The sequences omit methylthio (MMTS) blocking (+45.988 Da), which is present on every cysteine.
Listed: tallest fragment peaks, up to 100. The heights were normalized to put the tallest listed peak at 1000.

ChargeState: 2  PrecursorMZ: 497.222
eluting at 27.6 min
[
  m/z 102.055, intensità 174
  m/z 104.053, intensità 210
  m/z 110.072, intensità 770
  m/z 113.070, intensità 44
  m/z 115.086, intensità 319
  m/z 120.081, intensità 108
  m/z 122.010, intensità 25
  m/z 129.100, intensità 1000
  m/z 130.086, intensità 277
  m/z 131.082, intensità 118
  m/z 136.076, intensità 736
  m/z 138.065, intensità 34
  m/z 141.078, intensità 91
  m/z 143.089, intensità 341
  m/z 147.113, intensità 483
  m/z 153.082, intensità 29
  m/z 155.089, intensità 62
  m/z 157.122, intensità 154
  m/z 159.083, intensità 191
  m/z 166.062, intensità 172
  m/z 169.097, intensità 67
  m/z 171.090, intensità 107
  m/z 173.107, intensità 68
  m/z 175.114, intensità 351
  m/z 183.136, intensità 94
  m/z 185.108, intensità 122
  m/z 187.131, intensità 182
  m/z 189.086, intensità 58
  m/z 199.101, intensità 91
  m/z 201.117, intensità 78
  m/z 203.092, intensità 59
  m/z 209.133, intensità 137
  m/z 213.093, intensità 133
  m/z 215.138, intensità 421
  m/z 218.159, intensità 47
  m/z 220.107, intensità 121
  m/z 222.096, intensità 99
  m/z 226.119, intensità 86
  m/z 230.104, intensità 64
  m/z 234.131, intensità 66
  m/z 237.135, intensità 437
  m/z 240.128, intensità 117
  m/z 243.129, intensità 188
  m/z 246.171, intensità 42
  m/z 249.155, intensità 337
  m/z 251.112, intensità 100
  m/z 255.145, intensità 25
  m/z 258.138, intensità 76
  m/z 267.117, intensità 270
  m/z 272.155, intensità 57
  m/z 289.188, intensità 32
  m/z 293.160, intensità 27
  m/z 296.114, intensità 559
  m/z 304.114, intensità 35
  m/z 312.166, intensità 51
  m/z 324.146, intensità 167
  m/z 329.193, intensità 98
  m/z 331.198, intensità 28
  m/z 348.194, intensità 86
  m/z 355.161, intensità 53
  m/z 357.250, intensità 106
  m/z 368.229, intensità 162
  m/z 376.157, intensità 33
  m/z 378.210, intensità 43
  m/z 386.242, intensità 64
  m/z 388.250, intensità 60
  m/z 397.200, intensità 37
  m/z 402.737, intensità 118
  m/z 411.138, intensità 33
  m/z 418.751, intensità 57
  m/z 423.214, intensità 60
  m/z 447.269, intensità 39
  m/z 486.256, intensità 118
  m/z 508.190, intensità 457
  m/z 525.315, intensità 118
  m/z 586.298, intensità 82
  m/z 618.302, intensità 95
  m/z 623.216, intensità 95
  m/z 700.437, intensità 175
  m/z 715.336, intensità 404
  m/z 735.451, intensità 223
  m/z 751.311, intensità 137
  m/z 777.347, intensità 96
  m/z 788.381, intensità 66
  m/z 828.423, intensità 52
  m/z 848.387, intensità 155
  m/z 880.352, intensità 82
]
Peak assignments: 147.113 [y1 +K]; 411.138 [y3 +DC]; 508.190 [y4 +P]; 623.216 [y5 +D]; 751.311 [y6 +K]; 376.157 [y6++]; 880.352 [y7 +E]; 486.256 [b4]; 130.086 [y1-NH3]; 215.138 [a2]; 102.055 [E immonium]
Candidate: LEKDPDCK - 99%
Formula: C40H68N10O15S2; Calculated mass: 992.4307 Da; Intensity explained: 17%; Bonds covered: 6 of 7; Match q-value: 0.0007; Taxon: Gallus gallus; Measured neutral mass: 992.429 Da

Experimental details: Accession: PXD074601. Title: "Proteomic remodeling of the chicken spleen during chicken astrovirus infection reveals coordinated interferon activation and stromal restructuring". The sample under study is from Gallus gallus. Conditions of this sample: strain: specific-pathogen-free White Leghorn; material: spleen; time: 4 days post-infection. Digest: trypsin. The peptides were measured on Q Exactive.